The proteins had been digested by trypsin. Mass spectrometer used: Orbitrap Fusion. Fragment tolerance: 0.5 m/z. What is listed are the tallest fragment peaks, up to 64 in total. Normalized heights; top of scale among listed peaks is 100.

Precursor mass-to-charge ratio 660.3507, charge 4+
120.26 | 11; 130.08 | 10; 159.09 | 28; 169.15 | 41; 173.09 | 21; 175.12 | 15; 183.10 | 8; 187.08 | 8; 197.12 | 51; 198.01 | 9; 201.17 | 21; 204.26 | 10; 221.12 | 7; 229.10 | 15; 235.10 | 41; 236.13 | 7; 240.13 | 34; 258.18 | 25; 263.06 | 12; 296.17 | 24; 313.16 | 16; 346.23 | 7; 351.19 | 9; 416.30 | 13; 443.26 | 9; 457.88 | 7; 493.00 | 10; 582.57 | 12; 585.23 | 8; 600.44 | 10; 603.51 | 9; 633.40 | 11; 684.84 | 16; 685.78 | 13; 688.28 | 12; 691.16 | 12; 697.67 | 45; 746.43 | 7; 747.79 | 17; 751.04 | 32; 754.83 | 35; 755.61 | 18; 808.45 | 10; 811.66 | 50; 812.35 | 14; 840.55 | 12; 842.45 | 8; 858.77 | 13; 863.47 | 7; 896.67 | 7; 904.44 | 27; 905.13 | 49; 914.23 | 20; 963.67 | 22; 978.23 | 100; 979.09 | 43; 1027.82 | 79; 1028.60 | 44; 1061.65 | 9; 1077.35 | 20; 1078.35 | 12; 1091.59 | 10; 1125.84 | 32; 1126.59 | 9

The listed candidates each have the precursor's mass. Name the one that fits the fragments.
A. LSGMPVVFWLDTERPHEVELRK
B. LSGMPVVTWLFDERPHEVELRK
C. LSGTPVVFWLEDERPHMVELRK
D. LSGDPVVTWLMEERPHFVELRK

Option A, LSGMPVVFWLDTERPHEVELRK.

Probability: 99%
Fragment ions: 978.23 = y15++; 1027.82 = y16++; 811.66 = y13++; 697.67 = y11++; 754.83 = y12++; 240.13 = b3-H2O; 751.04 = y18+++; 1125.84 = y18++; 159.09 = imm. W; 904.44 = y14++; 258.18 = b3; 201.17 = b2; 173.09 = a2; 1077.35 = y17++; 416.30 = y3; 582.57 = y9++; 120.26 = imm. F; 603.51 = y14+++; 585.23 = b6; 183.10 = b2-H2O